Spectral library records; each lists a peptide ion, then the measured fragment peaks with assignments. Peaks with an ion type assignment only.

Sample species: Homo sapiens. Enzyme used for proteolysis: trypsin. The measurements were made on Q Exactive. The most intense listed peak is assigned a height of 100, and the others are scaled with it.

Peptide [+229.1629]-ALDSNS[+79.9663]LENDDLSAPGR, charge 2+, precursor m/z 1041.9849
> "112.086","6" "immonium R-NH3"
> "158.092","10" "y1-NH3"
> "175.119","29" "y1"
> "230.170","100" "cleaved tag"
> "273.212","25" "a1"
> "301.207","38" "b1"
> "312.166","16" "y3-NH3"
> "329.193","17" "y3"
> "414.291","11" "b2"
> "501.324","10" "a3"
> "529.317","35" "b3"
> "600.346","27" "y6"
> "616.350","10" "b4"
> "715.374","14" "y7"
Estimated confidence: 0.95

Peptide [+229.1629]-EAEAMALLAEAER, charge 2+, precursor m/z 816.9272
> "112.086","9" "immonium R-NH3"
> "158.091","12" "y1-NH3"
> "173.091","11" "AE-CO internal"
> "175.118","74" "y1"
> "185.128","20" "AL internal"
> "201.086","21" "AE internal"
> "230.169","80" "cleaved tag"
> "272.123","14" "AEA internal"
> "314.169","12" "LAE internal"
> "316.168","12" "MAL internal"
> "331.217","32" "a1"
> "359.210","49" "b1"
> "375.197","30" "y3"
> "430.249","29" "b2"
> "531.294","21" "a3"
> "559.290","56" "b3"
> "575.277","15" "y5"
> "630.325","72" "b4"
> "761.367","75" "b5"
> "832.403","100" "b6"
> "872.479","11" "y8"
> "945.487","69" "b7"
> "1003.519","14" "y9"
> "1058.574","16" "b8"
> "1074.554","31" "y10"
> "1274.628","37" "y12"
Estimated confidence: 0.99

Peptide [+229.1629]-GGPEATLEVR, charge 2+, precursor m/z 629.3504
> "112.087","10" "immonium R-NH3"
> "158.092","22" "y1-NH3"
> "175.119","85" "y1"
> "230.170","100" "cleaved tag"
> "257.160","10" "y2-NH3"
> "274.187","36" "y2"
> "287.191","13" "b1"
> "344.212","11" "b2"
> "570.306","23" "b4"
> "641.345","21" "b5"
> "688.398","10" "y6"
> "724.378","18" "b6-H2O"
> "742.391","23" "b6"
> "984.515","12" "b8"
Estimated confidence: 0.90

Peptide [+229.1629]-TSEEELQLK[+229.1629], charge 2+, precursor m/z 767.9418
> "230.170","100" "cleaved tag"
> "303.222","4" "a1"
> "331.216","15" "b1"
> "376.275","36" "y1"
> "418.250","7" "b2"
> "489.358","9" "y2"
> "519.297","4" "a3"
> "547.292","8" "b3"
> "617.418","7" "y3"
> "648.339","5" "a4"
> "676.333","12" "b4"
> "730.501","3" "y4"
> "777.382","10" "a5"
> "805.375","24" "b5"
> "890.465","3" "a6"
> "918.463","8" "b6"
> "919.461","8" "b6 M+1"
> "1018.527","4" "a7"
> "1046.515","5" "b7"
Estimated confidence: 0.99